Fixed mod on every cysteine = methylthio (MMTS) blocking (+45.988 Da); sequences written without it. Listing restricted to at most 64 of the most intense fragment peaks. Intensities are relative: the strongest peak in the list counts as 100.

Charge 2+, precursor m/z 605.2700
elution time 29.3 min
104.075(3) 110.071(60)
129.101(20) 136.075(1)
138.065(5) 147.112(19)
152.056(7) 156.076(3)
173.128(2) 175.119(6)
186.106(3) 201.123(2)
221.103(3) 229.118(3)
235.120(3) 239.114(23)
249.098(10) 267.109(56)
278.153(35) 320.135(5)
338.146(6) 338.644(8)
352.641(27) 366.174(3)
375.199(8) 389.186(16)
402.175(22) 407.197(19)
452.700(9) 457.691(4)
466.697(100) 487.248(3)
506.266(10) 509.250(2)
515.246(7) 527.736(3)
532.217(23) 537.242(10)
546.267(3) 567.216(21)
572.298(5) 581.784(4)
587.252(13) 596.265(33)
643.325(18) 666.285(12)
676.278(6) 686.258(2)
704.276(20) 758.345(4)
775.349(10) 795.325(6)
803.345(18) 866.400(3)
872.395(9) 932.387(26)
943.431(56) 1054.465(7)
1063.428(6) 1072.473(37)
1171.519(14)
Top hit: HEANDHVEMK
How sure: high
Other contenders: none found
Mods: none
Calculated mass: 1208.5244 Da
Matched intensity: 84%
Backbone bonds with an ion: 9 of 9
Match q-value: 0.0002
Precursor neutral mass: 1208.525 Da
Termini: one end was not made by the enzyme
Annotation:
466.697	b8(2+)
110.071	H immonium
943.431	y8
267.109	b2
1072.473	y9
278.153	y2
596.265	precursor-H2O(2+)
352.641	b6(2+)
932.387	b8
239.114	a2
532.217	b9(2+)
402.175	b7(2+)
567.216	b5
129.101	y1-H2O
704.276	b6
407.197	y3
147.112	y1
643.325	y5
803.345	b7
389.186	y3-H2O
506.266	y4
249.098	b2-H2O
775.349	a7
872.395	y7
1054.465	y9-H2O
676.278	a6
338.146	b3
1063.428	b9
320.135	b3-H2O
457.691	b8-H2O(2+)
758.345	y6
527.736	y9-H2O(2+)
229.118	VE internal
686.258	b6-H2O
201.123	VE-CO internal

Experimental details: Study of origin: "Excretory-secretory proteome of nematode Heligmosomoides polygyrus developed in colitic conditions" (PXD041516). Taxon: Heligmosomoides polygyrus bakeri. The study compares the excretory-secretory proteins of Heligmosomoides polygyrus bakeri fourth-stage larvae, males and females, that developed in mice with dextran sulphate sodium-induced colitis or in untreated control mice. Larvae were collected six days after infection, cultured by sex, and their secreted proteins identified by LC-MS/MS. The sample: material: excretory-secretory products; time: L4 stage (6 days post infection). Proteolysis was carried out with trypsin. Note that the instrument was LTQ Orbitrap Elite.